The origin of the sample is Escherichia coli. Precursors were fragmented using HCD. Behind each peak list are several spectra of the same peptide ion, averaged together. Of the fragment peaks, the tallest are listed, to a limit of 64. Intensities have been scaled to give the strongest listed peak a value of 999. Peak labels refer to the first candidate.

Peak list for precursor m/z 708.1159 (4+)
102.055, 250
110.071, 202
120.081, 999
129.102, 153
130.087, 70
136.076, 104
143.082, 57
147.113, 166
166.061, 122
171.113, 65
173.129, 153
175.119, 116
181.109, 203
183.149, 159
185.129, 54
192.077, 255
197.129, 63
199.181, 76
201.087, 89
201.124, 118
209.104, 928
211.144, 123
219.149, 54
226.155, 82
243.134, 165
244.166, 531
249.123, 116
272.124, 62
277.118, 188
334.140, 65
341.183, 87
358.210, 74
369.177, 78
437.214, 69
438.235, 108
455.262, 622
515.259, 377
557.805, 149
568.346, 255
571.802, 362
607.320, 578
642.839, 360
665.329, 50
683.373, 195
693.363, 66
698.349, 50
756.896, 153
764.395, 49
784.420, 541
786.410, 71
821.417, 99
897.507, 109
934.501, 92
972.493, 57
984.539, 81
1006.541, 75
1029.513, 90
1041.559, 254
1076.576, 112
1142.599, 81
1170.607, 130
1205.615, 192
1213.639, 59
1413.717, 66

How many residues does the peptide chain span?
27 residues.

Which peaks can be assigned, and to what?
mz,ion
102.06,imm. E
110.07,imm. H
120.08,imm. F
129.10,y(1)-H2O
130.09,y(1)-NH3
143.08,int. AA
147.11,y(1)
171.11,int. GL
173.13,int. SI-CO
181.11,a(2)
183.15,int. LP-CO
185.13,int. LA
201.09,int. AE
201.12,int. SI
209.10,b(2)
211.14,int. LP
226.16,y(2)-H2O
244.17,y(2)
249.12,int. FE-CO
272.12,int. AAE
277.12,int. FE
334.14,int. FEG
341.18,y(3)-NH3
358.21,y(3)
437.21,b(8)^2
438.24,y(4)-NH3
455.26,y(4)
515.26,b(10)^2
568.35,y(5)
571.80,b(11)^2
607.32,b(12)^2
642.84,b(13)^2
665.33,int. PTLHES
683.37,y(6)
698.35,b(14)-H2O^2
756.90,b(15)^2
764.40,y(14)-H2O^2
784.42,y(7)
821.42,b(16)-H2O^2
897.51,y(8)
972.49,b(9)
984.54,y(9)
1029.51,b(10)
1041.56,y(10)
1142.60,b(11)
1170.61,y(11)
1213.64,b(12)
1413.72,b(14)

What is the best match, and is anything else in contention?
AHPTLHESVGLAAEVFEGSITDLPNPK (prob. 99%)

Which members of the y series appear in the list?
y1, y2, y3, y4, y5, y6, y7, y8, y9, y10 and y11.

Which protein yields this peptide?
Dihydrolipoyl dehydrogenase (lpdA, P0A9P0), residues 444 to 470.

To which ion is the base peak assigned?
The signal at m/z 120.081 is annotated imm. F: the immonium ion of phenylalanine.

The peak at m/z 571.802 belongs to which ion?
The ion at m/z 571.802 is b(11)^2, corresponding to the first 11 residues (AHPTLHESVGL), charge 2+.